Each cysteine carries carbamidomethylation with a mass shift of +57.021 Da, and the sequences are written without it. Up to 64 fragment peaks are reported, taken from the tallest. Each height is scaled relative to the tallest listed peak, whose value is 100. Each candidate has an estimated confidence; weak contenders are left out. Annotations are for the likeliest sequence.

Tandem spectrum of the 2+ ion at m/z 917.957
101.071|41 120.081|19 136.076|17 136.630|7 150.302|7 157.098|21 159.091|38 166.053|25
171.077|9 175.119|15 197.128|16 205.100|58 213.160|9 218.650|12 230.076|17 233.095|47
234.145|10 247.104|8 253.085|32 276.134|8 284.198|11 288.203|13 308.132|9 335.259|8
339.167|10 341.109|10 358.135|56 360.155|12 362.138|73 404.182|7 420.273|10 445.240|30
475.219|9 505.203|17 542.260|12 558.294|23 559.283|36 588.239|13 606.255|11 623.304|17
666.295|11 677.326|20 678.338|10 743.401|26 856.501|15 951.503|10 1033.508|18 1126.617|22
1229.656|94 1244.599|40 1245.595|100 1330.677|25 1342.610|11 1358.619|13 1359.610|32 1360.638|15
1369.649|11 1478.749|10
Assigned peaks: 234.145 y_2 +SK | 445.240 y_4 +PN | 559.283 y_5 +N | 743.401 y_7 +AI | 856.501 y_8 +I | 1229.656 y_11 +PEF | 1330.677 y_12 +T | 230.076 b_2 +ND | 358.135 b_3 +Q | 505.203 b_4 +F | 606.255 b_5 +T | 542.260 y_5-NH3 | 558.294 y_10-NH3^2 | 341.109 b_3-NH3 | 588.239 b_5-H2O | 475.219 int. FTPE | 101.071 immonium Q | 120.081 immonium F
Candidate: NDQFTPEFIAINPNSK
Posterior probability: 0.99
Monoisotopic mass: 1833.8897 Da
Explained intensity: 36%
Bonds covered: 9 of 15
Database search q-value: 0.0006
Neutral mass: 1833.899 Da
Order not fixed by the main ion series: N1-D2, P6-F8, A10-I11, P13-N14, S15-K16

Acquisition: Material from Physcomitrium patens was analysed. Recorded for this sample: material: protonema; treatment: low light; mixed genotypes: wild type background (plastid roGFP2 sensor line) and gr1 knockout. Digest: trypsin. Instrument: Q Exactive (fragmentation by HCD).